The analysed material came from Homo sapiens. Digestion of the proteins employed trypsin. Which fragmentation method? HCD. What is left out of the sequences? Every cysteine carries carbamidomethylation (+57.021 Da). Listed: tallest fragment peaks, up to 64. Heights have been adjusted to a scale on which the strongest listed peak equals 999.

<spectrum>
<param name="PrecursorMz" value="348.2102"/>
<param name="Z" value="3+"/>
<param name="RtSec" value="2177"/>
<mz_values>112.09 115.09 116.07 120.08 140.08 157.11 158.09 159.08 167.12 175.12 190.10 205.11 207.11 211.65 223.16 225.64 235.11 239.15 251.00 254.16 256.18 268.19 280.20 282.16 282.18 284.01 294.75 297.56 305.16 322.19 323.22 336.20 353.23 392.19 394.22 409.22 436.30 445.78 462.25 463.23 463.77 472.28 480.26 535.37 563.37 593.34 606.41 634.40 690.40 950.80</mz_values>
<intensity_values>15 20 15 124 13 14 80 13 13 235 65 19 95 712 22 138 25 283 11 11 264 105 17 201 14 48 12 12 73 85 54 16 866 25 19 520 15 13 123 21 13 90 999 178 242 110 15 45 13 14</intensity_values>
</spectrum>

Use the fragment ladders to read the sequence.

The precursor m/z of 348.2102 at charge 3+ translates to a neutral mass of 1041.609 Da.

From a start of water plus a proton (19.018), the y ions read from the C-terminal end:
y1 175.12: +156.10 = R
y2 322.19: +147.07 = F
y3 409.22: +87.03 = S
y4 480.26: +71.04 = A
y5 593.34: +113.08 = L/I
Gap from the last y ion to MH+: 449.28 = residues not identified by this step

b ladder (N-terminus first), start = proton (1.007):
b2 256.18: +255.17 = a gap, perhaps R + V
b3 353.23: +97.05 = P
b5 563.37: +210.14 = a gap, perhaps L/I + P
b6 634.40: +71.03 = A
End of the b ladder to MH+ - H2O: 390.21 = residues not identified by this step

From b 353.23, y 593.34 and the neutral mass: 97.05 = P

These steps get as far as <255.17>PPLASFR, leaving the gaps open. Read L as L or I.

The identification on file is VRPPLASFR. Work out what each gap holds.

VR accounts for the 255.17 gap (calc. 255.170).
The peptide's calculated mass is 1041.608 Da.

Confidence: firm
Labelled peaks: 175.12 y1, 322.19 y2, 409.22 y3, 205.11 y3(2+), 480.26 y4, 593.34 y5, 394.22 y7(2+), 472.28 y8(2+), 256.18 b2, 353.23 b3, 225.64 b4(2+), 563.37 b5, 282.18 b5(2+), 634.40 b6, 157.11 y1-H2O, 158.09 y1-NH3, 305.16 y2-NH3, 392.19 y3-NH3, 462.25 y4-H2O, 463.23 y4-NH3, 239.15 b2-NH3, 120.08 b2-NH3(2+), 336.20 b3-NH3, 535.37 a5, 606.41 a6, 159.08 internal-AS, 207.11 internal-SF-CO, 235.11 internal-SF, 254.16 internal-RP, 112.09 imm R-NH3